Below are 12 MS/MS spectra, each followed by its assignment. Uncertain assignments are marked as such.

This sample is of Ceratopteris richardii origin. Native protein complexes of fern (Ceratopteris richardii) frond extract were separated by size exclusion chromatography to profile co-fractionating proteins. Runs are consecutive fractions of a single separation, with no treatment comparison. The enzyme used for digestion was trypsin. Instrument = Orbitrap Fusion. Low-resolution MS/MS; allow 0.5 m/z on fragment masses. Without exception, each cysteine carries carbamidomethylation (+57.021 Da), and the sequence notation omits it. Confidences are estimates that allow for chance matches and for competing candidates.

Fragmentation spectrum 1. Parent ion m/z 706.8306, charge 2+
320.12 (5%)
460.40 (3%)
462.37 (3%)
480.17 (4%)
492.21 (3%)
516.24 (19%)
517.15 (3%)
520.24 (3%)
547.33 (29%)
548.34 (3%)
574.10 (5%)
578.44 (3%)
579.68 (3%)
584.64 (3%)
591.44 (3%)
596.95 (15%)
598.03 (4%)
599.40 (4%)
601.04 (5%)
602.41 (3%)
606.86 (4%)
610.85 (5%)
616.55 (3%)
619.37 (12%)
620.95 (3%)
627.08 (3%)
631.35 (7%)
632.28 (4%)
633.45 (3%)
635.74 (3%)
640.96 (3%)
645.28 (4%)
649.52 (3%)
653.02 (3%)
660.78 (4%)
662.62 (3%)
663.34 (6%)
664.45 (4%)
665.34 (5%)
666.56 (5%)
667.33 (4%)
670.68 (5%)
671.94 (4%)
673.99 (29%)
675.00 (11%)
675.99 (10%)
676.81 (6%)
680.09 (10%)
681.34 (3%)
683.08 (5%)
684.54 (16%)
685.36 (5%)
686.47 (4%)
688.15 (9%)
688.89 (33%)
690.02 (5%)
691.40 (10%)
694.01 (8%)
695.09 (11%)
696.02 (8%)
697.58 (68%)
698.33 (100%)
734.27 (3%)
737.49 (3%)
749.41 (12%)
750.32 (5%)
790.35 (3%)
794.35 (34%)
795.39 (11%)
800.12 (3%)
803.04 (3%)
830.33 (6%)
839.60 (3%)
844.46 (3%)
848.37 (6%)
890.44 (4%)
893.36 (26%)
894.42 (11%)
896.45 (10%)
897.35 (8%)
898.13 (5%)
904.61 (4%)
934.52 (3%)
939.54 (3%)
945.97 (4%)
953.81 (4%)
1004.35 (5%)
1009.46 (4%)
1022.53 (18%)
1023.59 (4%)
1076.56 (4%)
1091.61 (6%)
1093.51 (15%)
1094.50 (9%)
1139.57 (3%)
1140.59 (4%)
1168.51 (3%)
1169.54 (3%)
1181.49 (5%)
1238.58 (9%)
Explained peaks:
  320.12 b3
  492.21 a5
  516.24 y4
  517.15 y4 iso1
  520.24 b5
  547.33 y9^2
  596.95 y10^2
  619.37 b6
  631.35 y5
  697.58 p-18^2
  794.35 y6
  795.39 y6 iso1
  893.36 y7
  894.42 y7 iso1
  1022.53 y8
  1023.59 y8 iso1
  1091.61 b10
  1093.51 y9
  1094.50 y9 iso1
  1238.58 b11
Top candidate: GYVAEVYDGHFR [high, 99%]
Mods: none; Source protein: homogentisate 1,2-dioxygenase (KP509_01G064800, A0A8T2VH88)

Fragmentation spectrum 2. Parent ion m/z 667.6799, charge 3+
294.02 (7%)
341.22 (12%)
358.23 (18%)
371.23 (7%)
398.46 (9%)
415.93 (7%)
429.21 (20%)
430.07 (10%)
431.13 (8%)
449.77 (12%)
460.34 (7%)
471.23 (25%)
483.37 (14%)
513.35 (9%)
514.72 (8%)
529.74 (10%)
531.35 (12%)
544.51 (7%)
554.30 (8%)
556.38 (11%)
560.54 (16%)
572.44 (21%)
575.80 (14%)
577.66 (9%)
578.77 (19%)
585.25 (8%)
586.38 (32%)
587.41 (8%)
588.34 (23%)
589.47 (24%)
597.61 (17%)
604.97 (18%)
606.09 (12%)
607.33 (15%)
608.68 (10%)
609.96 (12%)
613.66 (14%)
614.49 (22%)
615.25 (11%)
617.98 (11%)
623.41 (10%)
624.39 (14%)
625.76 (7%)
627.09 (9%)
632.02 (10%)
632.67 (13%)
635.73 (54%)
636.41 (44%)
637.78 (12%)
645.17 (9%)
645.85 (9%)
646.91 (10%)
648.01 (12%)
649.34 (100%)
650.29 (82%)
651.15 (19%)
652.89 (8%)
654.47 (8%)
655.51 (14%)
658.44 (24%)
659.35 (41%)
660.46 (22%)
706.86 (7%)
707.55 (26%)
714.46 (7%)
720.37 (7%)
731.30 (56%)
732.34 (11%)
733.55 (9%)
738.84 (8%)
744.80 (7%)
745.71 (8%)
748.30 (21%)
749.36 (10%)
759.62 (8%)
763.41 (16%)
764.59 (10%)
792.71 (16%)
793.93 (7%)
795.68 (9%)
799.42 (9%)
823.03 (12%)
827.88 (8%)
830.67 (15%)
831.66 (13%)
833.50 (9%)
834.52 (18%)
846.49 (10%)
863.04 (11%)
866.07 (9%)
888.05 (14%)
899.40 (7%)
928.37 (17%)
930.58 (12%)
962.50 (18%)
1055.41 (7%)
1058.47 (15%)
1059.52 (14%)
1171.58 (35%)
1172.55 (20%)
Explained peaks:
  415.93 y8^2
  529.74 b9^2
  572.44 b5
  586.38 b10^2
  589.47 y5
  635.73 b11^2
  714.46 y7-17
  731.30 y7
  732.34 y7 iso1
  763.41 b14^2
  830.67 y8
  888.05 y16^2
  928.37 b17^2
  1058.47 b9
  1171.58 b10
  1172.55 b10 iso1
Top candidate: LLEESEVEEIVAAIEAEK [fairly high, 90%]
Mods: none; Source protein: Proteasome subunit alpha type (KP509_01G018100, A0A8T2VEI1)

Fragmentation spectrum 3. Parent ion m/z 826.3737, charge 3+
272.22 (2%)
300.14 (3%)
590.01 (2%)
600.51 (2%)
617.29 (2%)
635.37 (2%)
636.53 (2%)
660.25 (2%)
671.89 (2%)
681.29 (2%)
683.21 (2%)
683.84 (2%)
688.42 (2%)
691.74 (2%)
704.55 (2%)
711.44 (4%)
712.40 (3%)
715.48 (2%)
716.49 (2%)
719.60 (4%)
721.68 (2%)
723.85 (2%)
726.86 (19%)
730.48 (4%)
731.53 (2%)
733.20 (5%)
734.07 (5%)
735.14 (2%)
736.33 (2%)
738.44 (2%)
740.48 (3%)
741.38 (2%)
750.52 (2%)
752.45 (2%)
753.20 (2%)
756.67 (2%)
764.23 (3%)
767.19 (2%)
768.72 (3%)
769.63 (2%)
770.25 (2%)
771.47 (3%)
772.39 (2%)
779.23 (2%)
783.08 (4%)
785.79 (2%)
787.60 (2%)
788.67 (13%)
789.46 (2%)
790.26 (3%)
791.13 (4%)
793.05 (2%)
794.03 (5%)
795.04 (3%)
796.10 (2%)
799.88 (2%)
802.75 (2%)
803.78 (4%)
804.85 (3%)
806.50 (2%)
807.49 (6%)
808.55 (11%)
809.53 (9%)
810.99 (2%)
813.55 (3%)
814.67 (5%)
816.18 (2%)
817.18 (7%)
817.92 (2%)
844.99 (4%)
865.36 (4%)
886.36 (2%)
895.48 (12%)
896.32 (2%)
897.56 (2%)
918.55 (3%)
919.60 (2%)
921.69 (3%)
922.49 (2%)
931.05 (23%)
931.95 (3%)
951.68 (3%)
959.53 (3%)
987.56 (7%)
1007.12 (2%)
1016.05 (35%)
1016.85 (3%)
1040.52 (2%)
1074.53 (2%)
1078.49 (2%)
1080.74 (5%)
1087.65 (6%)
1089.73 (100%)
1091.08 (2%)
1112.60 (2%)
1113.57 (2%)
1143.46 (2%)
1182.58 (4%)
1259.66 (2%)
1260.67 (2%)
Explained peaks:
  300.14 b2
  635.37 y5
  726.86 y19^3
  788.67 y20^3
  844.99 y14^2
  865.36 y7
  895.48 y15^2
  931.05 y16^2
  987.56 y17^2
  1016.05 y18^2
  1087.65 b19^2
  1089.73 y19^2
  1112.60 b10
  1182.58 y20^2
  1259.66 b11
  1260.67 b11 iso1
Top candidate: IWFGIATAHDFESHDDTTEER [high, 99%]
Mods: none

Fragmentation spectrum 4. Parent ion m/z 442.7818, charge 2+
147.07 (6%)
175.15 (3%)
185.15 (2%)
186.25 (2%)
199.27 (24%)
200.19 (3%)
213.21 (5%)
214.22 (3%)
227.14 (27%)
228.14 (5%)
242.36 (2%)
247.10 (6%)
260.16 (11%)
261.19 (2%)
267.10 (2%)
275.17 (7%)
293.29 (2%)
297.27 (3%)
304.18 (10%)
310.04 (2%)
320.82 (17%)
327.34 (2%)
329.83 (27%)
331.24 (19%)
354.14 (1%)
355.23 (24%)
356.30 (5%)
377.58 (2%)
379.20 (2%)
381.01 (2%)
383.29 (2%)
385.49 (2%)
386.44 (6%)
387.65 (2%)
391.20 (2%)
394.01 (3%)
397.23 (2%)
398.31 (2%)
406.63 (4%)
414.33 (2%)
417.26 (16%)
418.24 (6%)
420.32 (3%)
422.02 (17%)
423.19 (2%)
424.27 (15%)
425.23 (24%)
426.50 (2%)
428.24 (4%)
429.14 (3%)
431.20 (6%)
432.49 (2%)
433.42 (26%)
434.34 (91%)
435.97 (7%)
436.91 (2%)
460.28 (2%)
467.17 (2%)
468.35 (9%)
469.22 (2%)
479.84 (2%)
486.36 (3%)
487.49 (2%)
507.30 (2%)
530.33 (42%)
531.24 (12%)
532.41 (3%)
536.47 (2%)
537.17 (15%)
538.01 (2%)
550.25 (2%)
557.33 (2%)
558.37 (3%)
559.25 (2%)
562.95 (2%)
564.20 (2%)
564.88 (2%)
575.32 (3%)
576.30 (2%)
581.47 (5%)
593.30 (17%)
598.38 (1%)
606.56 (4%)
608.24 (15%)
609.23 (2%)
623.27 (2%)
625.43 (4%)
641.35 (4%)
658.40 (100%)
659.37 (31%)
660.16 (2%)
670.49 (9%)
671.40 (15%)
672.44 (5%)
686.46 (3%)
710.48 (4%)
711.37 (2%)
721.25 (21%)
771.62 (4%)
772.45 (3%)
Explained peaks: no assignments
Top candidate: none found

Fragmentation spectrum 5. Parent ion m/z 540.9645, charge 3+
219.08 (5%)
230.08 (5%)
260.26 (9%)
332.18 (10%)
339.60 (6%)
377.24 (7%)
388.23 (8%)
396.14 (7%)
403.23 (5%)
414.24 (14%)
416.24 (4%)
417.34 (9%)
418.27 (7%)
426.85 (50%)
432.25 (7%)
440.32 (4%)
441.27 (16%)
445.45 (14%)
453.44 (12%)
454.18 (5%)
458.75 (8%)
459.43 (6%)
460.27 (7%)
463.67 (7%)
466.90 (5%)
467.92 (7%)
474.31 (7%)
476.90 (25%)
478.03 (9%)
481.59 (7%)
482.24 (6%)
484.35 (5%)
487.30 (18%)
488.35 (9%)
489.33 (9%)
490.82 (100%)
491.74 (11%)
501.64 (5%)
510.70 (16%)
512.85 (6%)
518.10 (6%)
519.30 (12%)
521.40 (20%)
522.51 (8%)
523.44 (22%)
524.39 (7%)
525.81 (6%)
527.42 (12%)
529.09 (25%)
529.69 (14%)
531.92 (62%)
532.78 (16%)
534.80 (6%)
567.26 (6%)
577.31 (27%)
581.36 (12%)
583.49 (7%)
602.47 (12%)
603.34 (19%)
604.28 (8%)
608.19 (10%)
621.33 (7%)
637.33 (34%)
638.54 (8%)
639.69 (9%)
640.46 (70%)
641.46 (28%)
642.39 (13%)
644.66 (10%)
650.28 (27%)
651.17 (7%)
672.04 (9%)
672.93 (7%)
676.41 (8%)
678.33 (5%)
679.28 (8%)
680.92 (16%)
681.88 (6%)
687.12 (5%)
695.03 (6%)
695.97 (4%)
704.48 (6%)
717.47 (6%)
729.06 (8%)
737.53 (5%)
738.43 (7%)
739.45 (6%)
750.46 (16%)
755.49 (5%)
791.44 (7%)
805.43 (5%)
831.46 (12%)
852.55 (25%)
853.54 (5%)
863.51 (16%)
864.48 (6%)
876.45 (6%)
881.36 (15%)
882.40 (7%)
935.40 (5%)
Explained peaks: no assignments
Top candidate: unidentified

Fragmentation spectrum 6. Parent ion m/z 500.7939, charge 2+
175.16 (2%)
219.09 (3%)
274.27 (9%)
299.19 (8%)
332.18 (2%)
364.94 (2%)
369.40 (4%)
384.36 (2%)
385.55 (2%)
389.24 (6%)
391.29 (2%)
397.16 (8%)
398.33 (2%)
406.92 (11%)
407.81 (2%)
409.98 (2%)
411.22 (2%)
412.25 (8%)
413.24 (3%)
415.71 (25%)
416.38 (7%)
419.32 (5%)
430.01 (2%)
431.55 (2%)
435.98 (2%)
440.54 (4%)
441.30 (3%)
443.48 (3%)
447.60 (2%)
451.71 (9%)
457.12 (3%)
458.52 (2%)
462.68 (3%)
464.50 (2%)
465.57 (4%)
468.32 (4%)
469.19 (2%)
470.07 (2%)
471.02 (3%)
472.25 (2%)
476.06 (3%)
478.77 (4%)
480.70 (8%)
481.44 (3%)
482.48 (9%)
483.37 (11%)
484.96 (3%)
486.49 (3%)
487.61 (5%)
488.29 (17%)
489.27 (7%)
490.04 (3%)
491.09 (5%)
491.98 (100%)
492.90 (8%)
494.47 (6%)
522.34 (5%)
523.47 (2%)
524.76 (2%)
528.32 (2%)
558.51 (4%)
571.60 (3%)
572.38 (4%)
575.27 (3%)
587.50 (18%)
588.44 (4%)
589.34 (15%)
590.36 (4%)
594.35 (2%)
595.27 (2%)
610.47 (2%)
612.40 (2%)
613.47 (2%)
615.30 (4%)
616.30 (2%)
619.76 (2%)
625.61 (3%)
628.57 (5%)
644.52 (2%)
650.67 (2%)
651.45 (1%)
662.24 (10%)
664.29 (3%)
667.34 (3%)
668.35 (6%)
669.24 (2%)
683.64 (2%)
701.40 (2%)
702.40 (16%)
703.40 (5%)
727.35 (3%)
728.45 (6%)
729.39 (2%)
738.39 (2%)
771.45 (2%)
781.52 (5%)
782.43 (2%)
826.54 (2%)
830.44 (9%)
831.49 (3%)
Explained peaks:
  274.27 y2
  299.19 b3
  389.24 y3
  406.92 y7-18^2
  412.25 b4
  413.24 b4 iso1
  415.71 y7^2
  491.98 p-18^2
  589.34 y5
  590.36 y5 iso1
  702.40 y6
  703.40 y6 iso1
  727.35 b7
  826.54 b8
  830.44 y7
  831.49 y7 iso1
Top candidate: AVQLSLDVR [fairly high, 85%] or other [very low, 15%]
Mods: none; Source protein: HP domain-containing protein (KP509_04G056400, A0A8T2UX50)

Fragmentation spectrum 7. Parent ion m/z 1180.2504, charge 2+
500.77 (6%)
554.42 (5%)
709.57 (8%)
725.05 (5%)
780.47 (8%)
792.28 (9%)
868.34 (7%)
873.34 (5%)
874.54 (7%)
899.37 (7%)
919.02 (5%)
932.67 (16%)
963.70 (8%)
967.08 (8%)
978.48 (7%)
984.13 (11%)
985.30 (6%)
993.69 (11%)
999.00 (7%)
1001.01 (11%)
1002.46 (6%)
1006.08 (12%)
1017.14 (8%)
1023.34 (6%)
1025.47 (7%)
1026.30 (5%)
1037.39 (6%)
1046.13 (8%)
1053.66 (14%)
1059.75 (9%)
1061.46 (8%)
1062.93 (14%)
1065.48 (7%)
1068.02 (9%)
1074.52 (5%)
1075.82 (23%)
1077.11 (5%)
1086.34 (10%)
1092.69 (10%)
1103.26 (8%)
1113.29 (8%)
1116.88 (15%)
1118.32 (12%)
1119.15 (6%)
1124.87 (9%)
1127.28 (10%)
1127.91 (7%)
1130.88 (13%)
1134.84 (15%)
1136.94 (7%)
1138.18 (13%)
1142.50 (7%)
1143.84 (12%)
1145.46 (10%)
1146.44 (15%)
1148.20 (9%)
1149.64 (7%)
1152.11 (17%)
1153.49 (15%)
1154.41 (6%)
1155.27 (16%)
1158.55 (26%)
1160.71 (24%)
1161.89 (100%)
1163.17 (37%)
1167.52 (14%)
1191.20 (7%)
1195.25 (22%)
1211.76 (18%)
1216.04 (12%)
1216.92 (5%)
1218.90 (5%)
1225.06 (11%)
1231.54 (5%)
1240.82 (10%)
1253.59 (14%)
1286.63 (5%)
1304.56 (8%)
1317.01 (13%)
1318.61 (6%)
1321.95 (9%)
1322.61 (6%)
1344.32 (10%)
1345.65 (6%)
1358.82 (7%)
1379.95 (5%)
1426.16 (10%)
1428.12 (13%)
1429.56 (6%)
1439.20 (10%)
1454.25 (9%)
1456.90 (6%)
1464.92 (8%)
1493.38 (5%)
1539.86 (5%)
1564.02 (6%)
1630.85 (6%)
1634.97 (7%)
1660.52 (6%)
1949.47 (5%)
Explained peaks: no assignments
Top candidate: no confident match

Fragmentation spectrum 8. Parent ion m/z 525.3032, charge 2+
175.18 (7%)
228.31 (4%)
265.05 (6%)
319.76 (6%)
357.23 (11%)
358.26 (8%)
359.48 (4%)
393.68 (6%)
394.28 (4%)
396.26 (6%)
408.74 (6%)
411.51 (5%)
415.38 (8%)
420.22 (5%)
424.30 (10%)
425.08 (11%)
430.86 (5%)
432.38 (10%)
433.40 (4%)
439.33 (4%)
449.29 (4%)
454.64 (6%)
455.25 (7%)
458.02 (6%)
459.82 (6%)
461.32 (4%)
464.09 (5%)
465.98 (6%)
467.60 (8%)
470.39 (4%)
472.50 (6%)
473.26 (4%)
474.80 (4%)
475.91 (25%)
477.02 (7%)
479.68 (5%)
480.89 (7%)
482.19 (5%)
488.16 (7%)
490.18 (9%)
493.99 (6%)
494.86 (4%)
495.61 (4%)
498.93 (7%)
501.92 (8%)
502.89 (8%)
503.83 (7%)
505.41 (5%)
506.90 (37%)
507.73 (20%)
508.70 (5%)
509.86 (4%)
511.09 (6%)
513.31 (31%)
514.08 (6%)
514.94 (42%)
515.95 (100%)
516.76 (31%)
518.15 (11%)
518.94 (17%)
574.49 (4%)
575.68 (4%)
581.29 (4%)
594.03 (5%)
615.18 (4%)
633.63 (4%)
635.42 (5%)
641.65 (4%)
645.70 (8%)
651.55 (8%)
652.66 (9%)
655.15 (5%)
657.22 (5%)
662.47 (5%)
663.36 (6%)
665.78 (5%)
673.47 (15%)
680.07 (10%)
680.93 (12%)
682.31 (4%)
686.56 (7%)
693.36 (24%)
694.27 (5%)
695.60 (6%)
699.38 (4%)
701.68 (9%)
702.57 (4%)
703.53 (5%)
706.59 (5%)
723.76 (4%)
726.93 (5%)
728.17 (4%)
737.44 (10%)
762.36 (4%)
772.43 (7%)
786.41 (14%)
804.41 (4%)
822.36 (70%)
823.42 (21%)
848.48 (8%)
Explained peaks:
  175.18 y1
  357.23 b3
  475.91 y7^2
  513.31 y4-17
  515.95 p-18^2
  693.36 y5
  694.27 y5 iso1
  762.36 b6
  804.41 y6-18
  822.36 y6
  823.42 y6 iso1
Top candidate: VKEYELLR [very low, 35%] or other [medium, 65%]

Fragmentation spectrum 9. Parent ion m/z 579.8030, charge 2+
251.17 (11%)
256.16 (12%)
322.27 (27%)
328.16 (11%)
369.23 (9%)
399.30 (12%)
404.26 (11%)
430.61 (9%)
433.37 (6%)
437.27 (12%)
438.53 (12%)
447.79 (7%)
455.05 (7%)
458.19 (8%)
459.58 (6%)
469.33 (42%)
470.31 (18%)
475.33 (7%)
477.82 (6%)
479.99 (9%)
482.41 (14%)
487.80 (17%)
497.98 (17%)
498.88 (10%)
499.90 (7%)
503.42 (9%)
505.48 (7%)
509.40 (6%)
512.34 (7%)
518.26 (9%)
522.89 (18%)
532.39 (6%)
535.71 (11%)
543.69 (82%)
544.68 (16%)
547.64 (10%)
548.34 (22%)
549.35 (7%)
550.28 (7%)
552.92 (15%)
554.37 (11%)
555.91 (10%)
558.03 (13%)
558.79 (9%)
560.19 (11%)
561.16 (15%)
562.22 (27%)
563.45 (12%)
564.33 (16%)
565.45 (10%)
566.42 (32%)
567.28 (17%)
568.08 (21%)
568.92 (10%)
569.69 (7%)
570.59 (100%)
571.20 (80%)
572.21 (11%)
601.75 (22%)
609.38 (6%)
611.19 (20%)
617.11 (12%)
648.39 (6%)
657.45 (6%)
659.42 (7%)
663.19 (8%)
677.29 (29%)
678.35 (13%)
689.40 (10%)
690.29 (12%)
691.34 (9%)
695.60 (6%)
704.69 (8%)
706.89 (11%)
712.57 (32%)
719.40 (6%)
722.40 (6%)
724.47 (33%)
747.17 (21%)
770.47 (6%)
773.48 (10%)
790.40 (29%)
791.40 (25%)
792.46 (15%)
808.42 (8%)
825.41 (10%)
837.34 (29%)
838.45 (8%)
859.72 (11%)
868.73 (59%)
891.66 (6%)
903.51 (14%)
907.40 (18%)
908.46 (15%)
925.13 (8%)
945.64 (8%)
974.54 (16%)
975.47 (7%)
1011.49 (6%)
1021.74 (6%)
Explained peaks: no assignments
Top candidate: unknown

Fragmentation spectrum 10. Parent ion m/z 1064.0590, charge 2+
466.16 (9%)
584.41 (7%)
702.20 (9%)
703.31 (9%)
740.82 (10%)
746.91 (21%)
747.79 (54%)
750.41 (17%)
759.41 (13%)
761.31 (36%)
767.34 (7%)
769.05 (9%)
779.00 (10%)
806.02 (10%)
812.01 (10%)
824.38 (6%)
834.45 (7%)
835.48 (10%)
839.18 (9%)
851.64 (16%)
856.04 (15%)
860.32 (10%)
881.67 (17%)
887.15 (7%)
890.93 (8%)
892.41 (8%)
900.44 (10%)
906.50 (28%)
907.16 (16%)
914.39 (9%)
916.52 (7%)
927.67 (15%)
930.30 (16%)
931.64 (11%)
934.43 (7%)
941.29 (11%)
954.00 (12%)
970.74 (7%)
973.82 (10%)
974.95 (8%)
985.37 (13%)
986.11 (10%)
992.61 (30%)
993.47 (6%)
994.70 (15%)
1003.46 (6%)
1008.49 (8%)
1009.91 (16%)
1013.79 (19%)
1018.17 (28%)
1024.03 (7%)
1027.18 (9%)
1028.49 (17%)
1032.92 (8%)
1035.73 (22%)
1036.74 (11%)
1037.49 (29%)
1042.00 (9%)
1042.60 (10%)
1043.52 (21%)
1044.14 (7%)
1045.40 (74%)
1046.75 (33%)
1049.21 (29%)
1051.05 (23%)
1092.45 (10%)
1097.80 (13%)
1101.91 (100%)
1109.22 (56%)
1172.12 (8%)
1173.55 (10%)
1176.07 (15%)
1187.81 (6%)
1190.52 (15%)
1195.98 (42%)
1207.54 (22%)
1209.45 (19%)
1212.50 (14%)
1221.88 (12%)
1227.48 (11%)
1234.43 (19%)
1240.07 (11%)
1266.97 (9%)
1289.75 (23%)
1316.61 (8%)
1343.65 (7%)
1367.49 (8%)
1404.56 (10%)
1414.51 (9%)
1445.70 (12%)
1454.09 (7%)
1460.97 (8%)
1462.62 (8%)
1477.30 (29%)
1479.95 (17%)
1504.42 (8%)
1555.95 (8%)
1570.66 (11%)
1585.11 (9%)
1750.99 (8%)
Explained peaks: no assignments
Top candidate: not identified

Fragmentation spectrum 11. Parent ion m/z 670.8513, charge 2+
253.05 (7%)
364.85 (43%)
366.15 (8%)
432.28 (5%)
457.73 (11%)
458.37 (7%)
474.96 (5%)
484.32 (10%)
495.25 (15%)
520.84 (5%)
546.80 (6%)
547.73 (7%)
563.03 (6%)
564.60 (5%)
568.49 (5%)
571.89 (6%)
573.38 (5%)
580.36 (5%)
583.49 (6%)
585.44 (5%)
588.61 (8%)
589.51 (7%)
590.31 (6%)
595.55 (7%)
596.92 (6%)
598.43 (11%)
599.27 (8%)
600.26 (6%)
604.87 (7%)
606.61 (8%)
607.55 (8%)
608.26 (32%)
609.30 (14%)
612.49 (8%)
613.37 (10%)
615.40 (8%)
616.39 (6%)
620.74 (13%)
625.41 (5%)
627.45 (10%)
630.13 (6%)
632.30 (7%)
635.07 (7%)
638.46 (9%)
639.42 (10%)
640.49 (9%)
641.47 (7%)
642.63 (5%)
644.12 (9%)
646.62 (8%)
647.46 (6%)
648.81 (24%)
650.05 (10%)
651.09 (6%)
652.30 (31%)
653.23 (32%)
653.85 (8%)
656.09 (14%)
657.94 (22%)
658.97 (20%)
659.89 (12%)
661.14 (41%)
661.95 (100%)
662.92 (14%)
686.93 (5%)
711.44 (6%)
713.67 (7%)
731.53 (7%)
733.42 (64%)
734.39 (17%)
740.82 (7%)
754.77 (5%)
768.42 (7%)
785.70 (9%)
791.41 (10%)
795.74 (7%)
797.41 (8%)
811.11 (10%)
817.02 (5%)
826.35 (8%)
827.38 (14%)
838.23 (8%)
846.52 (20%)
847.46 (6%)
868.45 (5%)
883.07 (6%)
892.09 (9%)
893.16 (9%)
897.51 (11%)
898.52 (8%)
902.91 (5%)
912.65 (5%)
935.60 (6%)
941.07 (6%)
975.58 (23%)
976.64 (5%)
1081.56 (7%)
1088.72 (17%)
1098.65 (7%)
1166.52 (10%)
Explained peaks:
  253.05 b2
  366.15 b3
  495.25 b4
  580.36 a5
  608.26 b5
  609.30 b5 iso1
  613.37 y10^2
  661.95 p-18^2
  733.42 y6
  734.39 y6 iso1
  846.52 y7
  847.46 y7 iso1
  868.45 b7
  897.51 a8
  975.58 y8
  976.64 y8 iso1
  1088.72 y9
  1166.52 b10
Top candidate: DHLEIPYGQLR [fairly high, 90%]
Mods: none; Source protein: FAD/NAD(P)-binding domain-containing protein (KP509_34G061300, A0A8T2QLP7)

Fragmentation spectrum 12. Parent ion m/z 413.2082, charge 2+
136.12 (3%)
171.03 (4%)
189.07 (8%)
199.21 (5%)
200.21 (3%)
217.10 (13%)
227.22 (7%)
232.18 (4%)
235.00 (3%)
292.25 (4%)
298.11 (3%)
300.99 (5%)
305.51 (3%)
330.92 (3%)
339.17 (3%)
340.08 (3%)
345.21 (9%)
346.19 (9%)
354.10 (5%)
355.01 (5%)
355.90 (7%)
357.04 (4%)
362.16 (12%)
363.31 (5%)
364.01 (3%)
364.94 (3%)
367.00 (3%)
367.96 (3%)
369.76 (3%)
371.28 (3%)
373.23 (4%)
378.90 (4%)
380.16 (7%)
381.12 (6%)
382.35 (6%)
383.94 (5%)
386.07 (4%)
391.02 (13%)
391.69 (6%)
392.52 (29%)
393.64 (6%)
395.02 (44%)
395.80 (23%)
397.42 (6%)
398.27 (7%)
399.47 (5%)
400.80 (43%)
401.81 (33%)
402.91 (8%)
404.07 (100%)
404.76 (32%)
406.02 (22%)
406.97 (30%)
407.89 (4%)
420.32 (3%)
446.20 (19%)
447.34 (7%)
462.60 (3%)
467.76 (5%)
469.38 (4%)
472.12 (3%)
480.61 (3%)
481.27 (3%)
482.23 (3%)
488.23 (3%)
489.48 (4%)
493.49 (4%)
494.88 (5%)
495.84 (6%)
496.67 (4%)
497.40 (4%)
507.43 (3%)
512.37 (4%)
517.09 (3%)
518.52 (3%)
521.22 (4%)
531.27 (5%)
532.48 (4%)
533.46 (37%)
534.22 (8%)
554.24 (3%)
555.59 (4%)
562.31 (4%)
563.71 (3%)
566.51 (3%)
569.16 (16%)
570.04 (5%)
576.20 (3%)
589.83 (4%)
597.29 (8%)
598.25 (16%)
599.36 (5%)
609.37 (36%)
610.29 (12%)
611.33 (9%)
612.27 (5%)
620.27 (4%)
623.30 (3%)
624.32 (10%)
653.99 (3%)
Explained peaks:
  136.12 Y immonium
  189.07 a2
  217.10 b2
  232.18 y2
  345.21 y3
  362.16 b3-18
  380.16 b3
  404.07 p-18^2
  446.20 y4
  447.34 y4 iso1
  481.27 b4
  609.37 y5
  610.29 y5 iso1
Top candidate: DTYTLGR [medium, 65%] or other [very low, 35%]